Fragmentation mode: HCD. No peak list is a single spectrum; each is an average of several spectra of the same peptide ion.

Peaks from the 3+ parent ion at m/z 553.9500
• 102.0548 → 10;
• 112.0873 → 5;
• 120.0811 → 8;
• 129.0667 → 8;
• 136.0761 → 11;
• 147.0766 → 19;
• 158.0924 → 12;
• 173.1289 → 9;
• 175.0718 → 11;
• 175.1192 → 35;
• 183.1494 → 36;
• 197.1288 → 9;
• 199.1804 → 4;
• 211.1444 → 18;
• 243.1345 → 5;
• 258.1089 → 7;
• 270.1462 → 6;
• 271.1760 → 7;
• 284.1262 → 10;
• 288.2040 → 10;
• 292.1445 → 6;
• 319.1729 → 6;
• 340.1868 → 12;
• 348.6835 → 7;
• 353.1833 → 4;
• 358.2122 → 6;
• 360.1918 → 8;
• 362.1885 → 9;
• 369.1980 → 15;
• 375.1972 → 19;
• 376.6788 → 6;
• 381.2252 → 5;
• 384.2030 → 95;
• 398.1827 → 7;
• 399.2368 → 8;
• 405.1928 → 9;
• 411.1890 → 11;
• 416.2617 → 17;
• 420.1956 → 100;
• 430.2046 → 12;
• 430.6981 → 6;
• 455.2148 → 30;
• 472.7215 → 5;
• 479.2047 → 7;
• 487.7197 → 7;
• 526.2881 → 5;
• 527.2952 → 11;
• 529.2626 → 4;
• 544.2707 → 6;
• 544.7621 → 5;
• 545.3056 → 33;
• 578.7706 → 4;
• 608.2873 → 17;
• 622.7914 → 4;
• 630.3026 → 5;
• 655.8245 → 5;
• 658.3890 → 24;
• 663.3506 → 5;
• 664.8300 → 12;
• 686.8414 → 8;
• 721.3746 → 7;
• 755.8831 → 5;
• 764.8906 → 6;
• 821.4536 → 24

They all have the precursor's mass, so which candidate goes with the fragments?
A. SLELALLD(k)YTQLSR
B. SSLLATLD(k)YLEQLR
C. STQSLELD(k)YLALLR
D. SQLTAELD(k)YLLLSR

(B)
Matched b and y ions per candidate: 2 for A, 10 for B, 2 for C and 2 for D.

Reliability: 0.99
Explained peaks:
ion	m/z
imm(E)	102.0548
imm(R-NH3)	112.0873
imm(Y)	136.0761
a2+	147.0766
y1-NH3+	158.0924
b2+	175.0718
y1+	175.1192
b3-H2O+	270.1462
y2-NH3+	271.1760
y2+	288.2040
y3-NH3+	399.2368
y3+	416.2617
y7-NH3++	479.2047
y7++	487.7197
y4-H2O+	527.2952
y4+	545.3056
y10++	630.3026
y5+	658.3890
y11++	686.8414
y6+	821.4536